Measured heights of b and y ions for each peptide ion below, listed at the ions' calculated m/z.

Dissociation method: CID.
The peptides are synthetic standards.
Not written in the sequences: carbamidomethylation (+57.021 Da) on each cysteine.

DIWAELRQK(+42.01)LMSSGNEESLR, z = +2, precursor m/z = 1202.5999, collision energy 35
375.235 (30) "y3"
415.198 (20) "b3"
486.235 (20) "b4"
504.278 (70) "y4"
615.277 (30) "b5"
633.320 (10) "y5"
713.879 (10) "b11(2+)"
728.361 (20) "b6"
747.363 (20) "y6"
757.395 (20) "b12(2+)"
804.385 (60) "y7"
829.422 (10) "b14(2+)"
884.462 (80) "b7"
886.443 (20) "b15(2+)"
891.417 (70) "y8"
895.465 (390) "y15(2+)"
950.965 (10) "b16(2+)"
959.986 (30) "y16(2+)"
978.449 (110) "y9"
995.505 (40) "y17(2+)"
1012.521 (40) "b8"
1015.486 (20) "b17(2+)"
1088.544 (50) "y18(2+)"
1109.489 (110) "y10"
1115.544 (20) "b19(2+)"
1145.086 (999) "y19(2+)"
1182.627 (90) "b9"
1222.573 (80) "y11"
1295.711 (70) "b10"
1392.679 (70) "y12"
1426.751 (110) "b11"
1513.783 (40) "b12"
1520.737 (100) "y13"
1600.815 (20) "b13"
1657.837 (10) "b14"
1771.880 (30) "b15"
1900.922 (90) "b16"

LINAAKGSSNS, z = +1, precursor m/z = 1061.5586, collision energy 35
341.218 (90) "b3"
412.255 (130) "b4"
483.293 (759) "b5"
579.273 (809) "y6"
611.388 (180) "b6"
650.310 (649) "y7"
668.409 (679) "b7"
721.348 (290) "y8"
755.441 (709) "b8"
835.390 (659) "y9"
842.473 (330) "b9"
948.474 (90) "y10"
956.516 (999) "b10"

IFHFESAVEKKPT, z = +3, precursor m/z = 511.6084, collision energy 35
199.613 (24) "b3(2+)"
217.118 (59) "y2"
261.160 (59) "b2"
301.679 (12) "y5(2+)"
337.668 (24) "b5(2+)"
345.213 (35) "y3"
351.213 (82) "y6(2+)"
381.184 (24) "b6(2+)"
386.732 (24) "y7(2+)"
398.219 (129) "b3"
416.703 (24) "b7(2+)"
430.248 (82) "y8(2+)"
466.237 (94) "b8(2+)"
473.308 (106) "y4"
494.769 (200) "y9(2+)"
530.759 (12) "b9(2+)"
545.287 (24) "b4"
568.303 (270) "y10(2+)"
594.806 (24) "b10(2+)"
602.351 (106) "y5"
636.833 (999) "y11(2+)"
658.854 (47) "b11(2+)"
674.330 (71) "b5"
701.419 (59) "y6"
707.380 (364) "b12(2+)"
710.367 (247) "y12(2+)"
761.362 (12) "b6"
772.456 (12) "y7"
832.399 (59) "b7"
859.488 (12) "y8"
931.467 (12) "b8"

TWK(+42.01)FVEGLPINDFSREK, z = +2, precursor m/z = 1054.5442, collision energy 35
432.257 (20) "y3"
458.240 (50) "b3"
502.266 (10) "b8(2+)"
504.759 (40) "y8(2+)"
519.289 (30) "y4"
550.792 (10) "b9(2+)"
605.308 (50) "b4"
609.828 (10) "y10(2+)"
666.357 (260) "y5"
704.377 (60) "b5"
781.384 (70) "y6"
795.404 (20) "b13(2+)"
825.928 (40) "y14(2+)"
833.419 (50) "b6"
838.920 (30) "b14(2+)"
890.441 (40) "b7"
895.427 (110) "y7"
910.981 (220) "y15(2+)"
981.491 (40) "b16(2+)"
1003.525 (180) "b8"
1004.020 (150) "y16(2+)"
1008.511 (40) "y8"
1105.564 (999) "y9"
1213.662 (10) "b10"
1218.648 (70) "y10"
1275.669 (390) "y11"
1327.704 (10) "b11"
1404.712 (180) "y12"
1442.731 (40) "b12"
1503.780 (120) "y13"
1650.849 (110) "y14"
1820.954 (10) "y15"

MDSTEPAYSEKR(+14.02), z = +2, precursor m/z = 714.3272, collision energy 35
247.075 (40) "b2"
317.230 (110) "y2"
432.732 (140) "y7(2+)"
435.154 (20) "b4"
446.272 (20) "y3"
497.254 (20) "y8(2+)"
533.304 (80) "y4"
547.777 (30) "y9(2+)"
564.197 (80) "b5"
591.293 (509) "y10(2+)"
620.264 (30) "b11(2+)"
648.807 (40) "y11(2+)"
661.250 (10) "b6"
696.367 (679) "y5"
767.405 (30) "y6"
864.457 (999) "y7"
895.350 (30) "b8"
993.500 (120) "y8"
1094.548 (40) "y9"
1111.425 (50) "b10"
1239.520 (10) "b11"

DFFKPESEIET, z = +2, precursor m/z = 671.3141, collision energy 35
249.108 (72) "y2"
263.103 (72) "b2"
362.192 (41) "y3"
382.684 (10) "b6(2+)"
410.171 (113) "b3"
426.200 (10) "b7(2+)"
466.732 (41) "y8(2+)"
491.235 (51) "y4"
538.266 (165) "b4"
540.266 (124) "y9(2+)"
547.264 (185) "b9(2+)"
578.267 (72) "y5"
611.785 (999) "b10(2+)"
613.801 (299) "y10(2+)"
635.319 (144) "b5"
707.309 (21) "y6"
764.361 (82) "b6"
804.362 (206) "y7"
851.393 (62) "b7"
932.457 (113) "y8"
980.436 (237) "b8"
1079.526 (82) "y9"
1093.520 (453) "b9"
1222.563 (82) "b10"

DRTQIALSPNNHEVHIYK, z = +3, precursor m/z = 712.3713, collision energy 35
251.124 (10) "b4(2+)"
272.135 (91) "b2"
280.663 (10) "y4(2+)"
310.176 (252) "y2"
330.197 (20) "y5(2+)"
343.185 (40) "b6(2+)"
373.183 (40) "b3"
399.727 (30) "b7(2+)"
423.260 (111) "y3"
443.243 (40) "b8(2+)"
463.248 (71) "y7(2+)"
491.769 (40) "b9(2+)"
501.242 (61) "b4"
520.270 (20) "y8(2+)"
548.791 (50) "b10(2+)"
560.319 (202) "y4"
577.291 (50) "y9(2+)"
605.812 (61) "b11(2+)"
614.326 (141) "b5"
625.817 (717) "y10(2+)"
659.388 (282) "y5"
669.333 (565) "y11(2+)"
674.342 (999) "b12(2+)"
685.363 (293) "b6"
725.875 (20) "y12(2+)"
738.863 (303) "b13(2+)"
761.394 (101) "y13(2+)"
788.430 (596) "y6"
798.447 (323) "b7"
817.936 (71) "y14(2+)"
856.927 (939) "b15(2+)"
885.479 (434) "b8"
913.469 (706) "b16(2+)"
925.489 (161) "y7"
932.489 (81) "y16(2+)"
982.532 (30) "b9"
995.000 (262) "b17(2+)"
1039.532 (61) "y8"
1096.575 (61) "b10"
1153.575 (30) "y9"
1210.617 (71) "b11"
1250.628 (131) "y10"
1337.660 (40) "y11"
1347.676 (10) "b12"

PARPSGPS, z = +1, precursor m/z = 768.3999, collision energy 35
260.124 (100) "y3"
325.198 (999) "b3"
444.209 (839) "y5"
509.283 (150) "b5"
566.305 (340) "b6"
600.310 (240) "y6"
663.357 (320) "b7"
671.347 (140) "y7"